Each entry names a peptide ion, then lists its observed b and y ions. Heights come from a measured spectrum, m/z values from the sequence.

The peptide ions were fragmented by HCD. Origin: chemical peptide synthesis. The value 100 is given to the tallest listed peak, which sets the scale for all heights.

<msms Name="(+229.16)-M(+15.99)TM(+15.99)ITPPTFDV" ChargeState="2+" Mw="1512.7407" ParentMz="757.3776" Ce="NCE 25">
<mz_values>233.113 380.182 578.282 625.289 675.335 738.373 839.420 1134.574 1281.642</mz_values>
<intensity_values>3.0 3.0 3.0 2.0 78.0 10.0 100.0 5.0 2.0</intensity_values>
<ion>"y(2)" "y(3)" "y(5)" "b(3)" "y(6)" "b(4)" "b(5)" "b(8)" "b(9)"</ion>
</msms>

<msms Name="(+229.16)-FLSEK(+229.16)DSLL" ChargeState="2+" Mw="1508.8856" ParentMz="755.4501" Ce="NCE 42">
<mz_values>377.239 490.323 532.331 577.355 589.845 633.361 689.903 706.397 804.503 933.545 1020.577 1133.661 1178.682</mz_values>
<intensity_values>100.0 40.0 9.0 21.0 78.0 25.0 6.0 22.0 15.0 6.0 23.0 13.0 1.0</intensity_values>
<ion>"b(1)" "b(2)" "b(5)²⁺" "b(3)" "b(6)²⁺" "b(7)²⁺" "b(8)²⁺" "b(4)" "y(5)" "y(6)" "y(7)" "y(8)" "b(6)"</ion>
</msms>

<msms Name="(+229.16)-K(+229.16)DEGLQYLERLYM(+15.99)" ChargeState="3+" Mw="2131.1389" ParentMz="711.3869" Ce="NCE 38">
<mz_values>166.053 294.218 329.117 351.731 416.252 444.763 501.305 565.335 587.428 598.302 646.866 702.455 703.408 727.344 767.930 831.498 840.428 888.519 902.522 1001.603 1003.492 1129.662</mz_values>
<intensity_values>15.9 9.1 11.4 100.0 38.6 34.1 36.4 93.2 4.5 4.5 61.4 6.8 29.5 4.5 27.3 2.3 4.5 6.8 2.3 6.8 6.8 4.5</intensity_values>
<ion>"y(1)" "b(1)²⁺" "y(2)" "b(2)²⁺" "b(3)²⁺" "b(4)²⁺" "b(5)²⁺" "b(6)²⁺" "b(1)" "y(4)" "b(7)²⁺" "b(2)" "b(8)²⁺" "y(5)" "b(9)²⁺" "b(3)" "y(6)" "b(4)" "b(11)²⁺" "b(5)" "y(7)" "b(6)"</ion>
</msms>

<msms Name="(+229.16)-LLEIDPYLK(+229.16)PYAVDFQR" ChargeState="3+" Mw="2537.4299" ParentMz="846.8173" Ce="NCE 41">
<mz_values>175.119 303.178 343.254 450.246 456.338 565.273 585.381 664.341 676.880 698.465 733.422 735.378 772.479 813.492 814.954 863.480 898.442 902.537 910.545 938.055 995.495 1045.103 1073.608 1186.692 1352.752 1465.836 1628.900 1725.953</mz_values>
<intensity_values>35.0 6.0 68.0 87.0 40.0 8.0 77.0 5.0 8.0 19.0 7.0 8.0 13.0 100.0 4.0 38.0 8.0 2.0 4.0 2.0 62.0 2.0 9.0 4.0 7.0 4.0 1.0 3.0</intensity_values>
<ion>"y(1)" "y(2)" "b(1)" "y(3)" "b(2)" "y(4)" "b(3)" "y(5)" "y(9)²⁺" "b(4)" "y(10)²⁺" "y(6)" "b(9)²⁺" "b(5)" "y(11)²⁺" "y(12)²⁺" "y(7)" "b(11)²⁺" "b(6)" "b(12)²⁺" "y(8)" "b(14)²⁺" "b(7)" "b(8)" "y(9)" "y(10)" "y(11)" "y(12)"</ion>
</msms>

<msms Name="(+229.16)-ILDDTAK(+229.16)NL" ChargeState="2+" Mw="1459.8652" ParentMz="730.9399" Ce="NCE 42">
<mz_values>132.102 246.145 343.254 456.338 571.365 603.403 608.371 665.393 686.392 775.488 787.440 858.477 890.514 1005.541 1118.625</mz_values>
<intensity_values>2.0 2.0 100.0 31.0 78.0 25.0 12.0 7.0 68.0 32.0 21.0 17.0 18.0 13.0 17.0</intensity_values>
<ion>"y(1)" "y(2)" "b(1)" "b(2)" "b(3)" "y(3)" "b(7)²⁺" "b(8)²⁺" "b(4)" "y(5)" "b(5)" "b(6)" "y(6)" "y(7)" "y(8)"</ion>
</msms>

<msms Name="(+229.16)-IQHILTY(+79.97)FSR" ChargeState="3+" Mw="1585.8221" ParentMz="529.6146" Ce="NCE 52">
<mz_values>175.119 262.151 304.690 343.254 409.219 471.313 608.372 652.249 753.297 866.381</mz_values>
<intensity_values>21.0 7.0 4.0 83.0 5.0 100.0 13.0 3.0 5.0 4.0</intensity_values>
<ion>"y(1)" "y(2)" "b(3)²⁺" "b(1)" "y(3)" "b(2)" "b(3)" "y(4)" "y(5)" "y(6)"</ion>
</msms>

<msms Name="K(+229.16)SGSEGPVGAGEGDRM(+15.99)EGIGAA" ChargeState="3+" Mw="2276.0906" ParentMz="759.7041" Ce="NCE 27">
<mz_values>161.092 218.114 331.198 388.219 436.737 486.272 514.782 550.301 578.812 589.351 589.759 643.333 718.393 729.357 751.849 775.415 880.925 945.447 971.536 973.957 992.447 1030.499 1059.010 1178.511 1249.548 1306.569</mz_values>
<intensity_values>9.1 36.4 9.1 18.2 27.3 45.5 45.5 72.7 27.3 9.1 9.1 27.3 36.4 18.2 27.3 72.7 18.2 45.5 36.4 81.8 27.3 100.0 36.4 27.3 18.2 36.4</intensity_values>
<ion>"y(2)" "y(3)" "y(4)" "y(5)" "b(7)²⁺" "b(8)²⁺" "b(9)²⁺" "b(10)²⁺" "b(11)²⁺" "b(4)" "y(12)²⁺" "b(12)²⁺" "b(5)" "b(14)²⁺" "y(16)²⁺" "b(6)" "b(16)²⁺" "b(17)²⁺" "b(8)" "b(18)²⁺" "y(10)" "b(19)²⁺" "b(20)²⁺" "y(12)" "y(13)" "y(14)"</ion>
</msms>

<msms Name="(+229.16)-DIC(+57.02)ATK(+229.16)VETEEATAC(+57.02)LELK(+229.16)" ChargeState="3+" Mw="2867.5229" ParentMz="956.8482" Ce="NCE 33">
<mz_values>345.197 376.276 458.281 489.360 574.331 618.402 623.865 688.386 731.486 738.910 803.432 867.953 891.517 903.471 953.995 962.554 989.514 1063.602 1069.529 1134.639 1190.592 1206.132 1263.682 1493.772</mz_values>
<intensity_values>38.0 100.0 19.0 81.0 38.0 52.0 42.0 64.0 34.0 22.0 55.0 88.0 51.0 72.0 63.0 48.0 28.0 36.0 19.0 28.0 20.0 15.0 25.0 16.0</intensity_values>
<ion>"b(1)" "y(1)" "b(2)" "y(2)" "b(6)²⁺" "y(3)" "b(7)²⁺" "b(8)²⁺" "y(4)" "b(9)²⁺" "b(10)²⁺" "b(11)²⁺" "y(5)" "b(12)²⁺" "b(13)²⁺" "y(6)" "b(14)²⁺" "y(7)" "b(15)²⁺" "y(8)" "b(17)²⁺" "y(17)²⁺" "y(9)" "y(11)"</ion>
</msms>

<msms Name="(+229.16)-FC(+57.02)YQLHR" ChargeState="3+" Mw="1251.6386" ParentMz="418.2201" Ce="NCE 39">
<mz_values>156.593 175.119 213.135 312.178 377.239 425.262 537.269 553.320 700.333 716.384 828.391</mz_values>
<intensity_values>15.0 100.0 4.0 57.0 91.0 61.0 96.0 17.0 10.0 4.0 4.0</intensity_values>
<ion>"y(2)²⁺" "y(1)" "y(3)²⁺" "y(2)" "b(1)" "y(3)" "b(2)" "y(4)" "b(3)" "y(5)" "b(4)"</ion>
</msms>

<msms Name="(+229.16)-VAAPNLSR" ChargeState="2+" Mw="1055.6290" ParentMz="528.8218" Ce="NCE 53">
<mz_values>175.119 262.151 329.239 375.235 400.276 471.313 489.278 586.331 657.368 682.409 728.405</mz_values>
<intensity_values>74.0 15.0 71.0 6.0 100.0 93.0 2.0 8.0 3.0 12.0 5.0</intensity_values>
<ion>"y(1)" "y(2)" "b(1)" "y(3)" "b(2)" "b(3)" "y(4)" "y(5)" "y(6)" "b(5)" "y(7)"</ion>
</msms>